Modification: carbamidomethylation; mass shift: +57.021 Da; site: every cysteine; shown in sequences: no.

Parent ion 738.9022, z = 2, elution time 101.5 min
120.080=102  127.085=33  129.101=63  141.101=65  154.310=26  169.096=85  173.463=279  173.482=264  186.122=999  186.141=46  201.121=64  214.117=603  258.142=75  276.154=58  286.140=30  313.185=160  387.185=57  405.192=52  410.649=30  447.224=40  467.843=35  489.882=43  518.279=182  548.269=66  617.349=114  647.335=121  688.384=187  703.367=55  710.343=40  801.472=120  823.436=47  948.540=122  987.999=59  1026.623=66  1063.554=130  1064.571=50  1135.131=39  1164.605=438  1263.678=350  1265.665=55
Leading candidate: NVVTDFLAVLEEK
Reliability: very strong, 99%
Alternative assignments: none
Calculated monoisotopic mass: 1475.7872 Da | Matched intensity: 72% | Backbone bonds with an ion: 10 of 12 | Observed mass: 1475.790 Da
Fragment annotation: 186.12 a2 | 214.12 b2 | 1164.61 y10 | 1263.68 y11 | 688.38 y6 | 518.28 y4 | 313.19 b3 | 1063.55 y9 | 948.54 y8 | 801.47 y7 | 617.35 y5 | 120.08 imm. F | 258.14 y2-H2O | 201.12 int(VT) | 129.10 y1-H2O | 276.15 y2 | 387.19 y3-H2O | 405.19 y3 | 447.22 int(DFLA)

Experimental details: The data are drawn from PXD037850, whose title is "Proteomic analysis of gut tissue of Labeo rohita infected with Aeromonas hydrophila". Sample source (organism): Labeo rohita. The sample: material: intestine tissue; treatment: vehicle (PBS injection); time: 48 hours post infection. Digestion enzyme: trypsin. The spectra come from Orbitrap Fusion, and fragmentation was by HCD.